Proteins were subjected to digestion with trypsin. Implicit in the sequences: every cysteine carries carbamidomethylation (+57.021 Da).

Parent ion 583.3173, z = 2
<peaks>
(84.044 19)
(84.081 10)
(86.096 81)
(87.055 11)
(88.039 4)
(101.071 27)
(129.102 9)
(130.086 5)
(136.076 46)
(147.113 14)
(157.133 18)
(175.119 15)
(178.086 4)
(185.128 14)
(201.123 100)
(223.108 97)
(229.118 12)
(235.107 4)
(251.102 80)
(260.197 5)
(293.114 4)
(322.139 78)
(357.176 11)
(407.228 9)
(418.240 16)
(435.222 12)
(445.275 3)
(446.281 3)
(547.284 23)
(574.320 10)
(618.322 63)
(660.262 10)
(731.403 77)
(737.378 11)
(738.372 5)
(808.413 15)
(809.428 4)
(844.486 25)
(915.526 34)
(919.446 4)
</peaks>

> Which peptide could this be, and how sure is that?
SYAILAEATAR
Est. probability: 99%
Alternative assignments: n/a

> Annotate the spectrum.
175.119: y1+; 418.240: y4+; 547.284: y5+; 618.322: y6+; 731.403: y7+; 844.486: y8+; 915.526: y9+; 251.102: b2+; 322.139: b3+; 435.222: b4+; 223.108: a2+; 407.228: a4+; 157.133: int AI-CO; 185.128: int AI; 235.107: int YA; 84.044: imm. E-H2O; 86.096: imm. L/I; 136.076: imm. Y
Likely co-fragmented peptide: DIQAYENAIK [z=2] - 147.113: y1+; 229.118: b2+; 260.197: y2+; 357.176: b3+; 445.275: y4+; 574.320: y5+; 737.378: y6+; 808.413: y7+